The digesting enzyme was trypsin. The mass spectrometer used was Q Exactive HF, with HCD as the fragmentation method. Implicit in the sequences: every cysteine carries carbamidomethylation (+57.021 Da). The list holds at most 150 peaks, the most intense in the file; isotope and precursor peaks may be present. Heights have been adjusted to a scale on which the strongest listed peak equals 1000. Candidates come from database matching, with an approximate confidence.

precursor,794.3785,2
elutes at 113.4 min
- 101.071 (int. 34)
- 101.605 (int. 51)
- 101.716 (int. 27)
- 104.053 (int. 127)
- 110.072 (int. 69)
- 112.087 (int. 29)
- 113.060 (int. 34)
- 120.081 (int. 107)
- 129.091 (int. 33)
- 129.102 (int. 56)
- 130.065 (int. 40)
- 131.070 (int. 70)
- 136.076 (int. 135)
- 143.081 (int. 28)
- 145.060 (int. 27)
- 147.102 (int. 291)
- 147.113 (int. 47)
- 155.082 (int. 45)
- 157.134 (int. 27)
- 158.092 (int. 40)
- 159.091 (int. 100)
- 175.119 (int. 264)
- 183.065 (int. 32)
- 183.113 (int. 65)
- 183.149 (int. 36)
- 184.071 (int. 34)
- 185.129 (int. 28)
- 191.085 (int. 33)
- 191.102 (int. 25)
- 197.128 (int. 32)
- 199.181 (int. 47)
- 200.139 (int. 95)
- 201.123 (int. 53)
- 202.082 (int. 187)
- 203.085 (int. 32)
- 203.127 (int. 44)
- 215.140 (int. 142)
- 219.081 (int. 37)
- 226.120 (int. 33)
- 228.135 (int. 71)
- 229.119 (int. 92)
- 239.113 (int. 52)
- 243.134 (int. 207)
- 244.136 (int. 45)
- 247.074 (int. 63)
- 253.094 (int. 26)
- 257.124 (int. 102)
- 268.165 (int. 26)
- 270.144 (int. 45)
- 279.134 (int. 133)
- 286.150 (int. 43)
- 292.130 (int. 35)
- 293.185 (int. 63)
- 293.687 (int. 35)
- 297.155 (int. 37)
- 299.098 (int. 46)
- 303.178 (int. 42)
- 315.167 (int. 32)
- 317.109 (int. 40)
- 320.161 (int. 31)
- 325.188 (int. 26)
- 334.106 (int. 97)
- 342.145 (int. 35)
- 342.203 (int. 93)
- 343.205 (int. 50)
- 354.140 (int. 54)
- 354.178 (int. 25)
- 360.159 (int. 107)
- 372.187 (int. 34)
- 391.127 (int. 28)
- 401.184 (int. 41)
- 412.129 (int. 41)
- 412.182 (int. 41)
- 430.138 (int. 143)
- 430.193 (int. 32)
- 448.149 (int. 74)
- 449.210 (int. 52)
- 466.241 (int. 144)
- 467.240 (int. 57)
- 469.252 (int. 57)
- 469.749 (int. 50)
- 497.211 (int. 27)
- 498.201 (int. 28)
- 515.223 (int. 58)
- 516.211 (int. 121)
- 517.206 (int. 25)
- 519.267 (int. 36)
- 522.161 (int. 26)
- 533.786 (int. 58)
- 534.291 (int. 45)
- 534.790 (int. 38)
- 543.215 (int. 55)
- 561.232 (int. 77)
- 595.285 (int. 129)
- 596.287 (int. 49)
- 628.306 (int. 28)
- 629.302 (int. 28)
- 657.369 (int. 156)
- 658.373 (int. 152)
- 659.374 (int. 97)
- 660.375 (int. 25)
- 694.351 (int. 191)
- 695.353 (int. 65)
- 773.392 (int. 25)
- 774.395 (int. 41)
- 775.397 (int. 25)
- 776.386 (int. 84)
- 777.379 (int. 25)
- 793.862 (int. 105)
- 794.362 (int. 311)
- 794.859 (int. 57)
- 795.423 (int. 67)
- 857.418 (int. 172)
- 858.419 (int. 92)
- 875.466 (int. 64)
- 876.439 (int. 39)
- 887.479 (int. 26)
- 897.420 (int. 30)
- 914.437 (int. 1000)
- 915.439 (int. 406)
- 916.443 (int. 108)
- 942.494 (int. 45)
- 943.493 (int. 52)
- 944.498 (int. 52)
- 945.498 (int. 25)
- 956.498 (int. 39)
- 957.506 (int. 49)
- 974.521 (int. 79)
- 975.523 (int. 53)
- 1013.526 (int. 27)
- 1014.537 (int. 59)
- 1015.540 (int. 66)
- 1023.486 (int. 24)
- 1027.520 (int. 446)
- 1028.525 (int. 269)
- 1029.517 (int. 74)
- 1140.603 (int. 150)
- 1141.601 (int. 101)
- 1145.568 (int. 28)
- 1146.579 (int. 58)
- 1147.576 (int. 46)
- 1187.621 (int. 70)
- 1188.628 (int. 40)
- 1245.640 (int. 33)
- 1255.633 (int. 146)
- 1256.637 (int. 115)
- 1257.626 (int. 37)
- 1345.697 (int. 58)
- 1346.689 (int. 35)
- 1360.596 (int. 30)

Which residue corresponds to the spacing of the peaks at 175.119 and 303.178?
A residue mass of 128.059, that of glutamine (Q), matches the observed gap of 128.059.

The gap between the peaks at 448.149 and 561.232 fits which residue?
The interval measures 113.083 and matches leucine or isoleucine (L/I), residue mass 113.084.

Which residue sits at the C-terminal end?
R = arginine.

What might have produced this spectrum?
GGSMDLLGYVEYQR [99%]

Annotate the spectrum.
914.437 → y7
1027.520 → y8
915.439 → y7 13C
1028.525 → y8 13C
175.119 → y1
694.351 → y5
202.082 → b3
857.418 → y6
1140.603 → y9
1255.633 → y10
466.241 → y3
430.138 → b5-H2O
136.076 → Imm-Y
595.285 → y4
104.053 → Imm-M
1256.637 → y10 13C
916.443 → y7 13C2
360.159 → internal MDL
1141.601 → y9 13C
334.106 → internal SMD
342.203 → internal DLL
858.419 → y6 13C
229.119 → internal DL
561.232 → b6
448.149 → b5
695.353 → y5 13C
247.074 → internal MD
467.240 → y3 13C
201.123 → internal DL-CO
449.210 → y3-NH3
596.287 → y4 13C
286.150 → y2-NH3
303.178 → y2
158.092 → y1-NH3
219.081 → internal SM
292.130 → internal YQ
101.071 → Imm-Q
184.071 → b3-H2O
191.085 → internal SM-CO
203.085 → b3 13C
320.161 → internal GYV
112.087 → Imm-R-NH3
391.127 → internal GSMD
145.060 → internal GS

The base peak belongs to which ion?
The peak at m/z 914.437 is the ion y7, which here means the last 7 residues (GYVEYQR), charge 1+.